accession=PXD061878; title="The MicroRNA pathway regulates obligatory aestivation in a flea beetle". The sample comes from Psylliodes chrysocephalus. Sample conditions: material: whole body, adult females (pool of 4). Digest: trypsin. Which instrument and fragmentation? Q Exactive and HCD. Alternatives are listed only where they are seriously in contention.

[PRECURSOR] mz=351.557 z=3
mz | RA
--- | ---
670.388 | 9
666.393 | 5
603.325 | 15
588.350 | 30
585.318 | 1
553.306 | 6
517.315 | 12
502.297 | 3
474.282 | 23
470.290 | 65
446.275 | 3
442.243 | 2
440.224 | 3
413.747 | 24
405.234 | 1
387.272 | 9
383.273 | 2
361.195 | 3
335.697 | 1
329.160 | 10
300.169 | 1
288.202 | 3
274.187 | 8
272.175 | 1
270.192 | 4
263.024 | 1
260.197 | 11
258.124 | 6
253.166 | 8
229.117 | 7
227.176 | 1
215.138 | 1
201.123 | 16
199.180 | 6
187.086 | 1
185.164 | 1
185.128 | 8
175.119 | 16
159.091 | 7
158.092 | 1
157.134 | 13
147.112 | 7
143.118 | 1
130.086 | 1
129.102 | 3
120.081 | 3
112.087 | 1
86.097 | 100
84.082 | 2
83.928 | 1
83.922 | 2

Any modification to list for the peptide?
No.

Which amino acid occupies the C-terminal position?
Residue: arginine (R).

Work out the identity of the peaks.
86.097 (immonium L/I), 112.087 (immonium R-NH3), 158.092 (y1-NH3+), 175.119 (y1+), 199.180 (a2+), 201.123 (internal-DI-CO), 227.176 (b2+), 229.117 (internal-DI), 270.192 (internal-LR), 274.187 (y2+), 335.697 (y6++), 383.273 (b3+), 387.272 (y3+), 405.234 (y7-NH3++), 413.747 (y7++), 440.224 (internal-RPAD), 470.290 (y8++), 502.297 (y4+), 666.393 (b6+), 670.388 (y6+)

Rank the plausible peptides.
LLRPADIVR
Confidence in the match: 99%

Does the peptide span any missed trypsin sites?
No, none.

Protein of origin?
Acyl carrier protein (PSYICH_LOCUS10494, A0A9P0D144), residues 134 to 142.

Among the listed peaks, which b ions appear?
b2, b3 and b6.